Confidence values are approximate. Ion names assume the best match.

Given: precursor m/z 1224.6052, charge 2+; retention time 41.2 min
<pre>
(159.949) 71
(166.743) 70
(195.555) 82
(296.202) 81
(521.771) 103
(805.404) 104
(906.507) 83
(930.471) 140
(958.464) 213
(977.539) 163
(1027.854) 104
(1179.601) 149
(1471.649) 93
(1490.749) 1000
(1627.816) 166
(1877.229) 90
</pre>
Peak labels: y8 (906.507); y9 (977.539); y11 (1179.601); y14 (1490.749); y15 (1627.816); b9 (958.464); b14 (1471.649); y15-H2O²⁺ (805.404); b3-H2O (296.202); a9 (930.471)
Suggested sequence: VTLTDGSFHPVDSDALSFELAAR
Match confidence: weak, 60%

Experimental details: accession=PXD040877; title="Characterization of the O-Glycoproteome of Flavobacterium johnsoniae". Taxon: Flavobacterium johnsoniae UW101. Experimental condition: strain: UW101; extract: SDS-PAGE gel bands, trypsin digest. Proteins were proteolysed with trypsin. Instrument: Orbitrap Fusion Lumos.